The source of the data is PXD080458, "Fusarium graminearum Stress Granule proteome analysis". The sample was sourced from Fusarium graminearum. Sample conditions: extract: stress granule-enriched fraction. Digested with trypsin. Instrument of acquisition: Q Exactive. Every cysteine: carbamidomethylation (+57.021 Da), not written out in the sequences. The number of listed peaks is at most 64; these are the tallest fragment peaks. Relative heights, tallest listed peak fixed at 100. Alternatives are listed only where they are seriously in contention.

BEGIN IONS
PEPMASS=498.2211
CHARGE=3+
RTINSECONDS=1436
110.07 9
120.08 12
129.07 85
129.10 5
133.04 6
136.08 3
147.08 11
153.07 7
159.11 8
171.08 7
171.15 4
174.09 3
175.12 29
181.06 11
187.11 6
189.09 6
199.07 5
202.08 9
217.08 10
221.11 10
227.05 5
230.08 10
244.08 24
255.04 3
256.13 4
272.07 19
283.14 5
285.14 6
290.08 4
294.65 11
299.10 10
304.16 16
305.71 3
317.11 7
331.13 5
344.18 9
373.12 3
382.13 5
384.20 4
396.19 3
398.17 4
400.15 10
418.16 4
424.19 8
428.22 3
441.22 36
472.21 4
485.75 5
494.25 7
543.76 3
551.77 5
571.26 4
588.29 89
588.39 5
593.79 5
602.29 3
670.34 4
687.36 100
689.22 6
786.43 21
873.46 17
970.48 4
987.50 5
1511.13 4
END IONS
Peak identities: y1 +R at 175.12, y2 +E at 304.16, y3 +H at 441.22, y3++ at 221.11, y4 +F at 588.29, y4++ at 294.65, y5 +V at 687.36, y5++ at 344.18, y6 +V at 786.43, y7 +S at 873.46, y8 +N at 987.50, y8++ at 494.25, y9++ +D at 551.77, y10++ +T at 602.29, b2 +EC at 290.08, y3-NH3 at 424.19, y4-NH3 at 571.26, y5-NH3 at 670.34, y7-H2O++ at 428.22, y8-NH3 at 970.48, y8-NH3++ at 485.75, b2-H2O at 272.07, b3-H2O at 373.12, b6-H2O at 689.22, SV-CO internal at 159.11, NS-CO internal at 174.09, SV internal at 187.11, TD-CO internal at 189.09, TD-H2O internal at 199.07, NS internal at 202.08, TD internal at 217.08, DN internal at 230.08, FH internal at 285.14, DNS-H2O internal at 299.10, DNS internal at 317.11, TDN internal at 331.13, VFH internal at 384.20, TDNS internal at 418.16, imm(H) at 110.07, imm(F) at 120.08, imm(C(cam)) at 133.04
Ranking:
1. ECTDNSVVFHER [very strong]
Mods: only the fixed ones; Elemental formula: C61H93N19O23S; Calculated mass: 1491.6412 Da; Matched intensity: 71%; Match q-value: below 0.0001; Source protein: calcium/calmodulin-dependent protein kinase (FUG_LOCUS477335, A0A4E9EI19); Precursor neutral mass: 1491.641 Da; Order taken from the database: E1-C2